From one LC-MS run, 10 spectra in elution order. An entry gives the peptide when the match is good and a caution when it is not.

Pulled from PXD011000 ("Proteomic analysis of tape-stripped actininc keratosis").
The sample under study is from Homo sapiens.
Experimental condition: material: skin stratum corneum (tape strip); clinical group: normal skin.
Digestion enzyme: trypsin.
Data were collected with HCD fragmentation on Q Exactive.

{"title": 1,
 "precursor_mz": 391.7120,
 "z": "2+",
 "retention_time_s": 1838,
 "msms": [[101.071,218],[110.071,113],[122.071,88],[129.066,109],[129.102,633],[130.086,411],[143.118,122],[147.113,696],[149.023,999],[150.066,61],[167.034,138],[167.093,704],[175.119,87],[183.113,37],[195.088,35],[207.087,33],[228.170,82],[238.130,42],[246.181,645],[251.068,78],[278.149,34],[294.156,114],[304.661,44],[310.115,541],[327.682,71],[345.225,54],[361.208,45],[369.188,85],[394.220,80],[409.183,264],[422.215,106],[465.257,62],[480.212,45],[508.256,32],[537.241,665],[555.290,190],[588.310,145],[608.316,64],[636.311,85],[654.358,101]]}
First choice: GAVH(cam)DVK (prob. 75%)
Fragment matches: 147.113 y1, 537.241 b5, 246.181 y2, 129.102 y1-18, 310.115 int(H(cam)D), 130.086 y1-17, 409.183 int(VH(cam)D), 101.071 a2, 555.290 y4, 294.156 int(VH(cam)), 110.071 imm H, 129.066 b2, 422.215 b4, 654.358 y5, 636.311 b6, 228.170 y2-18, 394.220 a4, 327.682 y5^2, 608.316 a6, 361.208 y3, 278.149 y4^2, 508.256 int(VH(cam)DV)

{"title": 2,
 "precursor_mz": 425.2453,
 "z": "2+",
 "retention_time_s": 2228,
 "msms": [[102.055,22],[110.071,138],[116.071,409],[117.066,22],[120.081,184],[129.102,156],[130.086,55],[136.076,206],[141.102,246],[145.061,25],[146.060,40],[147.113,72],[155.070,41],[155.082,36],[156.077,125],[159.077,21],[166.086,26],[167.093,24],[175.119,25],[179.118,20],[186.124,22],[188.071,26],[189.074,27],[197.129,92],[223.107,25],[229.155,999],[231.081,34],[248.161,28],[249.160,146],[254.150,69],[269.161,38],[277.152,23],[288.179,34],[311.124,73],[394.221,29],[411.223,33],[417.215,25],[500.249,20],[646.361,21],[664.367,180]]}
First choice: GKPGVYTK (prob. 50%)
Fragment matches: 136.076 imm Y, 664.367 y6, 129.102 y1-18, 147.113 y1, 130.086 y1-17, 411.223 y3, 248.161 y2, 186.124 b2, 646.361 y6-18

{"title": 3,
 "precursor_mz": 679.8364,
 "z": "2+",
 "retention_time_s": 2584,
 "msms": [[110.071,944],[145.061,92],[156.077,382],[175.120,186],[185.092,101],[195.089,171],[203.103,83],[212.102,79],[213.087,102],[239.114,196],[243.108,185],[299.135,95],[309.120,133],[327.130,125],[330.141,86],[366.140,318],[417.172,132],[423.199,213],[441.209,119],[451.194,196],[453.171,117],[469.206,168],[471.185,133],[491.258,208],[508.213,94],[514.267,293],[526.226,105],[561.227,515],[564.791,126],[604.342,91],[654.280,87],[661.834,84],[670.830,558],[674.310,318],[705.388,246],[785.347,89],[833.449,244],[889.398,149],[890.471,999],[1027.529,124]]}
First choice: ETTHGQTINTTR (prob. 99%)
Fragment matches: 890.471 y8, 110.071 imm H, 670.830 prec-18^2, 514.267 y9^2, 705.388 y6, 833.449 y7, 491.258 y4, 451.194 b4-18, 239.114 int(TH), 175.120 y1, 195.089 int(HG), 469.206 b4, 564.791 y10^2, 1027.529 y9, 441.209 a4, 526.226 b5, 213.087 b2-18, 508.213 b5-18, 604.342 y5, 654.280 b6, 203.103 a2

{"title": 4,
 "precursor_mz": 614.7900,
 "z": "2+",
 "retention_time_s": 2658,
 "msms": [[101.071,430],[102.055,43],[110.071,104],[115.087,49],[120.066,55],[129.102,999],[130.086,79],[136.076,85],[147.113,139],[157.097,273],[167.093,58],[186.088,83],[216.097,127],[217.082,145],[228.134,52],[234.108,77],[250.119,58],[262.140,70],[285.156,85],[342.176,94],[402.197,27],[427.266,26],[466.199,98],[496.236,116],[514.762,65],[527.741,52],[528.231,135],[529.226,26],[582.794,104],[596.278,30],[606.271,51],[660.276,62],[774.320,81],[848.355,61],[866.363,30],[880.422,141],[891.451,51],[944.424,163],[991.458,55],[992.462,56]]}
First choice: GVQGLNH(cam)GM(ox)DK (prob. 75%)
Fragment matches: 129.102 a2, 101.071 imm Q, 157.097 b2, 944.424 y8, 880.422 y8-64, 147.113 y1, 528.231 y9-17^2, 582.794 prec-64^2, 110.071 imm H, 466.199 y4, 342.176 b4, 285.156 b3, 186.088 int(QG), 774.320 y6, 130.086 y1-17, 262.140 y2, 660.276 y5, 228.134 int(VQ), 527.741 y9-18^2, 606.271 prec-17^2, 596.278 y5-64, 402.197 b8-17^2

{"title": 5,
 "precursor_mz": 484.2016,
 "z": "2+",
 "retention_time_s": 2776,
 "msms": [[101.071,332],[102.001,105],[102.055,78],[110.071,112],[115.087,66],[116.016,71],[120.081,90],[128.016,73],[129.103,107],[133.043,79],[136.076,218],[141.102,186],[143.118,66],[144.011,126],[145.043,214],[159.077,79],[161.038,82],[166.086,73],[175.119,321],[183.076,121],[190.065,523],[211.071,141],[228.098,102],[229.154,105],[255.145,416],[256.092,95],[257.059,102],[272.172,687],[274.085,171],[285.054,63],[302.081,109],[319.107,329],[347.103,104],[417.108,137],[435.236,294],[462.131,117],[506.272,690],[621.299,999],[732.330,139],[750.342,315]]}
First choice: (cam)-C(cam)EDAYPR (prob. 75%)
Fragment matches: 621.299 y5, 506.272 y4, 272.172 y2, 190.065 a1, 255.145 y2-17, 319.107 a2, 175.119 y1, 750.342 y6, 435.236 y3, 136.076 imm Y, 732.330 y6-18, 462.131 b3, 347.103 b2, 133.043 imm C(cam), 102.055 imm E

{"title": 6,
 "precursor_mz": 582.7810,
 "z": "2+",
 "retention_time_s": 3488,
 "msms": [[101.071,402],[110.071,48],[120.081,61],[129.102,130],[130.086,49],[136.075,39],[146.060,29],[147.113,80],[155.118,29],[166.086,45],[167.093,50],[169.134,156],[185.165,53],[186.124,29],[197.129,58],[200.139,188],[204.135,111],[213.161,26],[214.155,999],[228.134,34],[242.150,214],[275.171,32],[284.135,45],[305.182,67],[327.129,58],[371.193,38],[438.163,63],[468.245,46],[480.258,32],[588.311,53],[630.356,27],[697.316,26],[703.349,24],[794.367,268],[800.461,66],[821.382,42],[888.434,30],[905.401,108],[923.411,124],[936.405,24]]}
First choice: (cam)-AIEPNDYTGK (prob. 65%)
Fragment matches: 214.155 a2, 101.071 a1, 794.367 y7, 242.150 b2, 129.102 y1-18, 923.411 y8, 204.135 y2, 905.401 y8-18, 147.113 y1, 305.182 y3, 327.129 int(PND), 130.086 y1-17, 468.245 b4, 136.075 imm Y, 371.193 b3, 186.124 y2-18, 697.316 b6

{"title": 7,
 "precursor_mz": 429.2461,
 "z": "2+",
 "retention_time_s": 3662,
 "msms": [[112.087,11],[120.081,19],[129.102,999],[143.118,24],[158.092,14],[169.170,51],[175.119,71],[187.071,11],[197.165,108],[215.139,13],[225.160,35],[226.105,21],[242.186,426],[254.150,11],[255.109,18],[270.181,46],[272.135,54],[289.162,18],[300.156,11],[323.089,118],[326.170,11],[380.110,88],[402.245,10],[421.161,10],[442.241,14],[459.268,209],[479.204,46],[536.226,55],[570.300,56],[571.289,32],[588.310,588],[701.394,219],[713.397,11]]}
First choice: (cam)-VIEGINR (prob. 85%)
Fragment matches: 129.102 a1, 588.310 y5, 242.186 a2, 701.394 y6, 459.268 y4, 175.119 y1, 570.300 y5-18, 272.135 y2-17, 270.181 b2, 571.289 y5-17, 289.162 y2, 158.092 y1-17, 442.241 y4-17, 300.156 int(IEG), 187.071 int(EG), 112.087 imm R-17, 402.245 y3

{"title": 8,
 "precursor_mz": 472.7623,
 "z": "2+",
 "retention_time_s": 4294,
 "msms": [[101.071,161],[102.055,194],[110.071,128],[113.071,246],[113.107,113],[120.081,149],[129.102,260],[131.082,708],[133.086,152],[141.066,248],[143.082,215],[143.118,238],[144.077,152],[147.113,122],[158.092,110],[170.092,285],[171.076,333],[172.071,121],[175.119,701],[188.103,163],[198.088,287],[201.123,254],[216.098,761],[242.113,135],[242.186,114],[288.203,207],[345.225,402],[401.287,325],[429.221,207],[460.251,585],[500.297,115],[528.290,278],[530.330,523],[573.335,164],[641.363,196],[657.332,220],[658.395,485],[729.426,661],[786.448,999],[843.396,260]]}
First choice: (cam)-TGAQELLR (prob. 85%)
Fragment matches: 786.448 y7, 216.098 b2, 131.082 a1, 175.119 y1, 729.426 y6, 530.330 y4, 658.395 y5, 401.287 y3, 198.088 b2-18, 288.203 y2, 641.363 y5-17, 102.055 imm E, 188.103 a2, 101.071 imm Q, 158.092 y1-17

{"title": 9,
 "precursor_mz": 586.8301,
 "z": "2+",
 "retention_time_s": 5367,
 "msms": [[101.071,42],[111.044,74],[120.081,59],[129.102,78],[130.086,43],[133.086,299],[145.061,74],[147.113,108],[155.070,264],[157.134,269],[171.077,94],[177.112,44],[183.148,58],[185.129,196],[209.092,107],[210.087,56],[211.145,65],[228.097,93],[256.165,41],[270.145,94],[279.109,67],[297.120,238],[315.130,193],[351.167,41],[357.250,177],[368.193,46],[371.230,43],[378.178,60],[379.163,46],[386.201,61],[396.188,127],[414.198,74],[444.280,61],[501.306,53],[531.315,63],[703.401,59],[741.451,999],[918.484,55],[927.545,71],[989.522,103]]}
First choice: GSTSVPLSSPLK (prob. 99%)
Fragment matches: 741.451 y7, 315.130 b4-18, 357.250 y3, 147.113 y1, 228.097 b3-18, 129.102 y1-18, 414.198 b5-18, 145.061 b2, 927.545 y9, 211.145 int(PL), 531.315 y5, 444.280 y4, 183.148 int(PL-28), 371.230 y7^2, 130.086 y1-17

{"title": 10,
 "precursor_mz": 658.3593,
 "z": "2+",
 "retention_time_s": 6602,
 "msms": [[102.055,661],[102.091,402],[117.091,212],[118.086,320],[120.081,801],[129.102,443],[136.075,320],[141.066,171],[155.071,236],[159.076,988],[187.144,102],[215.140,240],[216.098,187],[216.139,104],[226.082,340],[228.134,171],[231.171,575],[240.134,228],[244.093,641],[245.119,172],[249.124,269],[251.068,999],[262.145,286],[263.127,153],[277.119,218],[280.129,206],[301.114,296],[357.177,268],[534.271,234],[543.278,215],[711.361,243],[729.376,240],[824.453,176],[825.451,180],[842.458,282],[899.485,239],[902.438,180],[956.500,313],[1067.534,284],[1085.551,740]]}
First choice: EKLE(cam)ATINELV (prob. 65%)
Fragment matches: 1085.551 b9, 102.055 a1, 231.171 y2, 118.086 y1, 956.500 b8, 1067.534 b9-18, 842.458 b7, 357.177 int(INE), 711.361 b6-18, 729.376 b6, 534.271 b9-18^2, 240.134 b2-18, 543.278 b9^2, 825.451 b7-18 iso1, 824.453 b7-18